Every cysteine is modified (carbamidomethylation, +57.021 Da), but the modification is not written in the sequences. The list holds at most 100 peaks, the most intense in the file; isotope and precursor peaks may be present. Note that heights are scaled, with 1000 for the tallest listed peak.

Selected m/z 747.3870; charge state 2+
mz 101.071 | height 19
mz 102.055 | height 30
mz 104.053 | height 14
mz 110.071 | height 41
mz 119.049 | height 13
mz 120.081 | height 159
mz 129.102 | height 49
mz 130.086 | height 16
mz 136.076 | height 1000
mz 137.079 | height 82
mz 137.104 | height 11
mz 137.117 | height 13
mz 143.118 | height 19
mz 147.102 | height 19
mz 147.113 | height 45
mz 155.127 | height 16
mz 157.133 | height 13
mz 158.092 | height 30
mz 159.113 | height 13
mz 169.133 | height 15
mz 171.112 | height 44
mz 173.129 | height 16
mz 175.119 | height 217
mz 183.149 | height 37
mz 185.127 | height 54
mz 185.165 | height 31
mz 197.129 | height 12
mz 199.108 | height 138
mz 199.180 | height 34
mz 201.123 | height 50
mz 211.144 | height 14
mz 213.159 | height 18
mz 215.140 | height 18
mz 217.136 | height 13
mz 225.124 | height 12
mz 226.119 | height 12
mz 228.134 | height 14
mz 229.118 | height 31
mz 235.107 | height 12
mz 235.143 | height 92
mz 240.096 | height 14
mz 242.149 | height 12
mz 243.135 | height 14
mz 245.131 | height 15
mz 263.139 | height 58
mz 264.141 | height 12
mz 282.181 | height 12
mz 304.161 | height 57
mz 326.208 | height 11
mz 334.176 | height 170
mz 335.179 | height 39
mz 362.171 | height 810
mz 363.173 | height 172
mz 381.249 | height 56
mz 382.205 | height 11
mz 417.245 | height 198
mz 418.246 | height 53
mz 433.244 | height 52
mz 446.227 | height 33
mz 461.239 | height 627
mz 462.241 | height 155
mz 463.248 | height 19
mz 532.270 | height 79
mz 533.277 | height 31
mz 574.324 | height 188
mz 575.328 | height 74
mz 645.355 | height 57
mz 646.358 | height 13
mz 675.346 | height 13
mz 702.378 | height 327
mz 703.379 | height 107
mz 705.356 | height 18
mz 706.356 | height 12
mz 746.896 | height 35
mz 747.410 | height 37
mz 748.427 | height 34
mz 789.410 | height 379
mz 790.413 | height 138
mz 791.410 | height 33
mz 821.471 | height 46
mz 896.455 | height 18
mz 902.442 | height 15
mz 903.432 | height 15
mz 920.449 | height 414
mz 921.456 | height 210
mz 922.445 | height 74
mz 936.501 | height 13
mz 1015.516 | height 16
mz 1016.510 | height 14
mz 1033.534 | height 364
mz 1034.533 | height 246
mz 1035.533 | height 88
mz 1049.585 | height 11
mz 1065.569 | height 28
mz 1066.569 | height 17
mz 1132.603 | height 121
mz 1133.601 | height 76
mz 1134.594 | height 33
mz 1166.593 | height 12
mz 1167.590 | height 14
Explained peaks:
imm. E: 102.055
imm. M: 104.053
imm. Y: 136.076
imm. Y iso1: 137.079
y1-NH3+: 158.092
a2+: 171.112
y1+: 175.119
internal VL-CO: 185.165
b2+: 199.108
internal LD-CO: 201.123
internal VL: 213.159
internal LE-CO: 215.140
internal LM-CO: 217.136
internal LE-H2O: 225.124
internal LD: 229.118
internal VY-CO: 235.143
internal LE: 243.135
internal LM: 245.131
internal VY: 263.139
internal VY iso1: 264.141
y2+: 304.161
a3+: 334.176
a3+ iso1: 335.179
b3+: 362.171
b3+ iso1: 363.173
y3+: 417.245
y3+ iso1: 418.246
a4+: 433.244
b4+: 461.239
b4+ iso1: 462.241
b4+ iso2: 463.248
y4+: 532.270
y4+ iso1: 533.277
b5+: 574.324
b5+ iso1: 575.328
y5+: 645.355
y5+ iso1: 646.358
y6+: 702.378
y6+ iso1: 703.379
y7+: 789.410
y7+ iso1: 790.413
y7+ iso2: 791.410
y8-H2O+: 902.442
y8-NH3+: 903.432
y8+: 920.449
y8+ iso1: 921.456
y9-H2O+: 1015.516
y9+: 1033.534
y9+ iso1: 1034.533
y9+ iso2: 1035.533
y10+: 1132.603
y10+ iso1: 1133.601
Best candidate: (ac)-GVYVLMSGLDLER [secure, 99%]
Modified residues: acetylation on the N-terminus
Molecular formula: C66H108N16O21S
Precursor error: -0.1 ppm
Explained intensity: 85%
Taxon: Homo sapiens
Order taken from the database: G1-V2

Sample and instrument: The sample comes from Homo sapiens. Proteins were proteolysed with trypsin. The experiment used HCD for fragmentation.